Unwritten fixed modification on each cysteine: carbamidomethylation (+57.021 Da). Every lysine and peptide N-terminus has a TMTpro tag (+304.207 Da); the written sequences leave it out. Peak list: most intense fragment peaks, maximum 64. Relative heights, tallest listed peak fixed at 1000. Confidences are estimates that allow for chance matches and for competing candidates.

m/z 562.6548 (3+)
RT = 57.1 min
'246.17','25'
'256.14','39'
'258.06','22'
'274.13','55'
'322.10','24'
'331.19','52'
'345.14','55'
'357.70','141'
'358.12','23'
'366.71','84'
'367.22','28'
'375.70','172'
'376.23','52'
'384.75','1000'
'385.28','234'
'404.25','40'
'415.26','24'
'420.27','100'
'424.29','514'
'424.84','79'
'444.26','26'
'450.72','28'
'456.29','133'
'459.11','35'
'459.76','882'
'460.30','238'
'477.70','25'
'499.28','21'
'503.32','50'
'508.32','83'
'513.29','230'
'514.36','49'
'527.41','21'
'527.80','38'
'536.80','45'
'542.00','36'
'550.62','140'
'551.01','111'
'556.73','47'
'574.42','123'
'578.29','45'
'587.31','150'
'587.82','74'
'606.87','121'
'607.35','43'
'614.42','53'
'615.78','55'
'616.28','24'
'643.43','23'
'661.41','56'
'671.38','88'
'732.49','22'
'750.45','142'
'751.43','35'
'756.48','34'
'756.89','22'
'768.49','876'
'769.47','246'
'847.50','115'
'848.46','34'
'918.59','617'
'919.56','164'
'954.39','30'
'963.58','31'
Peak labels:
246.17 y2
456.29 y4
513.29 y5
614.42 y6
671.38 y7
768.49 y8
384.75 y8^2
420.27 y9^2
404.25 b1
503.32 b2
574.42 b3
661.41 b4
732.49 b5
366.71 b5^2
847.50 b6
424.29 b6^2
918.59 b7
459.76 b7^2
508.32 b8^2
536.80 b9^2
587.31 b10^2
756.48 b14^2
750.45 y8-H2O
375.70 y8-H2O^2
643.43 b4-H2O
606.87 b11-H2O^2
514.36 y5 13C
769.47 y8 13C
848.46 b6 13C
919.56 b7 13C
Candidates:
#1 VVASADAPGTGPIAR [almost certain]
Modifications: only the fixed ones | Elemental formula: C67[13C]7H125N19[15N]2O23 | Calculated mass: 1684.9433 Da | Mass error: -0.4 ppm | Share of listed intensity explained: 76% | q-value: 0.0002 | From protein: Phosphodiester glycosidase domain-containing protein (KY5_0768, A0A291Q2S0) | Residues: 254-268 | Order taken from the database: P12-I13

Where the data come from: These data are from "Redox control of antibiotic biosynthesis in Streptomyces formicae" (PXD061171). Species of origin: Streptomyces formicae. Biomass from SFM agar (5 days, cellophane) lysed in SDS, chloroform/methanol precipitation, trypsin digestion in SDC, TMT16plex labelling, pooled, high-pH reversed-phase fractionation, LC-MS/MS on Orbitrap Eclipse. Proteins were digested with trypsin. The instrument in this experiment was Orbitrap Eclipse; ions were fragmented by CID. Fragment m/z values are accurate only to about 0.5.